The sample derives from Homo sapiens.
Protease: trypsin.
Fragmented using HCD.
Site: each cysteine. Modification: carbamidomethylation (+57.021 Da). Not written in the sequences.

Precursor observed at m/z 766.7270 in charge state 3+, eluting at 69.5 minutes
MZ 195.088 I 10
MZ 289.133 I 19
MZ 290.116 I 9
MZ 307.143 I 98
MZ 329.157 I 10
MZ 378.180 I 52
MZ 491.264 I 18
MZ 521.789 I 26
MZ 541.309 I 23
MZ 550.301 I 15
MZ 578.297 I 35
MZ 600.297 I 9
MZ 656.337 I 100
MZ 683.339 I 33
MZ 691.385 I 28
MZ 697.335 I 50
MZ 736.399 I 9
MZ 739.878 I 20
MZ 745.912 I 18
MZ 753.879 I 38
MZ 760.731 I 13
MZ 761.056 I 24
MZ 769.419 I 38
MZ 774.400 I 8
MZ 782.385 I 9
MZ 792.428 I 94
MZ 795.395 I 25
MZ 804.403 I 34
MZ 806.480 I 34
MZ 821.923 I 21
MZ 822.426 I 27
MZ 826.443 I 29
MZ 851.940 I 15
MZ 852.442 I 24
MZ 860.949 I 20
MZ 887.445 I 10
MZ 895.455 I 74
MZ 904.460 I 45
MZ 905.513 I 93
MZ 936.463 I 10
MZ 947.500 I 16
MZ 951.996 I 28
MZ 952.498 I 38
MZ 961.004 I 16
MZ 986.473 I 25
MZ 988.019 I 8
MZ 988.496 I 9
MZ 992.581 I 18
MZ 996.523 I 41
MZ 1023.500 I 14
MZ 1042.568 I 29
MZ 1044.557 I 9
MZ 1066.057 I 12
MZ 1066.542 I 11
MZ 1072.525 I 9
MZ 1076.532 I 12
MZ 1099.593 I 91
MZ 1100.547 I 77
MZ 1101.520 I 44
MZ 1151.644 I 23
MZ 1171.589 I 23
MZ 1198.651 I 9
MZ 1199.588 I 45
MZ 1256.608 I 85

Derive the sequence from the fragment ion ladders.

At charge 3+, a precursor m/z of 766.7270 gives a neutral mass of 2297.159 Da.

y series, C-terminal residue first, counted from water plus a proton (19.018):
y2 307.143: +288.125 = perhaps C(+57.02) + K (order unknown)
y3 378.180: +71.037 = A
y4 491.264: +113.084 = L/I
y5 578.297: +87.033 = S
y6 691.385: +113.088 = L/I
y7 792.428: +101.043 = T
y8 905.513: +113.085 = L/I
y9 1042.568: +137.055 = H
y10 1099.593: +57.025 = G
y11 1198.651: +99.058 = V
MH+ - last y ion: 1099.52 = an unresolved gap

Series: b; read from: N-terminus; start: a proton (1.007):
b(n) 329.157: +328.150 = an unresolved gap
b(n) 541.309: +212.152 = perhaps L/I + V (order unknown)
b(n) 656.337: +115.028 = D
b(n) 769.419: +113.082 = L/I
b(n) 826.443: +57.024 = G
b(n) 986.473: +160.030 = C(+57.02)
b(n) 1199.588: +213.115 = perhaps G + R, or N + V (order unknown)
b(n) 1256.608: +57.020 = G

Joining the ladders at b 986.473 and y 1198.651: 114.05 = N

These steps get as far as [328.150 Da][212.152 Da]DLGCNVGHLTLSLA[288.125 Da], leaving the gaps open. Leu and Ile weigh the same, so both are written L.

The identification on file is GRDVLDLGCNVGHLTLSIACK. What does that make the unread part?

The gap of 328.150 is GRD, calculated 328.150.
The gap of 212.152 is VL, calculated 212.152.
The gap of 288.125 is C[+57.0215]K, calculated 288.126.
The whole peptide comes to 2297.162 Da, against 2297.159 measured.

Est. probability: 99%
Fragment annotation:
| m/z | ion |
|---|---|
| 307.143 | y2 |
| 378.180 | y3 |
| 491.264 | y4 |
| 578.297 | y5 |
| 691.385 | y6 |
| 792.428 | y7 |
| 905.513 | y8 |
| 1042.568 | y9 |
| 521.789 | y9++ |
| 1099.593 | y10 |
| 550.301 | y10++ |
| 1198.651 | y11 |
| 821.923 | y15++ |
| 329.157 | b3 |
| 541.309 | b5 |
| 656.337 | b6 |
| 769.419 | b7 |
| 826.443 | b8 |
| 986.473 | b9 |
| 1199.588 | b11 |
| 600.297 | b11++ |
| 1256.608 | b12 |
| 697.335 | b13++ |
| 753.879 | b14++ |
| 804.403 | b15++ |
| 860.949 | b16++ |
| 904.460 | b17++ |
| 961.004 | b18++ |
| 996.523 | b19++ |
| 1076.532 | b20++ |
| 289.133 | y2-H2O |
| 290.116 | y2-NH3 |
| 795.395 | b15-H2O++ |
| 851.940 | b16-H2O++ |
| 895.455 | b17-H2O++ |
| 951.996 | b18-H2O++ |
| 952.498 | b18-NH3++ |
| 1171.589 | a11 |
| 760.731 | prec-H2O+++ |
| 761.056 | prec-NH3+++ |
| 195.088 | internal GH |
| 822.426 | y15++ isotope |
| 852.442 | b16-H2O++ isotope |